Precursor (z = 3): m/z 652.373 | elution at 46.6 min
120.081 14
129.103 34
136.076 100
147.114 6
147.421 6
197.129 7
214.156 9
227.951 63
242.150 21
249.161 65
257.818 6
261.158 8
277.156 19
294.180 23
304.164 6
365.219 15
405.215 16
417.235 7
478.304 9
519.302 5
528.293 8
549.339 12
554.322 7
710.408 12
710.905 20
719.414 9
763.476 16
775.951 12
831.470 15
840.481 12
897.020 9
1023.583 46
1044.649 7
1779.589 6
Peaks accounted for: y1 at 147.114, y2 at 294.180, y3 at 365.219, y4 at 478.304, y5 at 549.339, y7 at 763.476, y9 at 1023.583, y13++ at 719.414, y14++ at 775.951, b2 at 277.156, b3 at 405.215, b15++ at 831.470, y1-H2O at 129.103, y13-H2O++ at 710.408, y13-NH3++ at 710.905, a2 at 249.161, int LQ-CO at 214.156, int LQ at 242.150, Imm-F at 120.081, Imm-Y at 136.076
Peptide call: YLQLQGTKPYTIALAFK
Conf.: 99%
Formula: C94H147N21O24
Bonds covered: 10 of 16
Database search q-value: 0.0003
Measured neutral mass: 1954.097 Da

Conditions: The study's record names Mus musculus and Heterocephalus glaber. Protein digestion was performed with trypsin. The mass spectrometer used was Orbitrap Exploris 480, with HCD as the fragmentation method.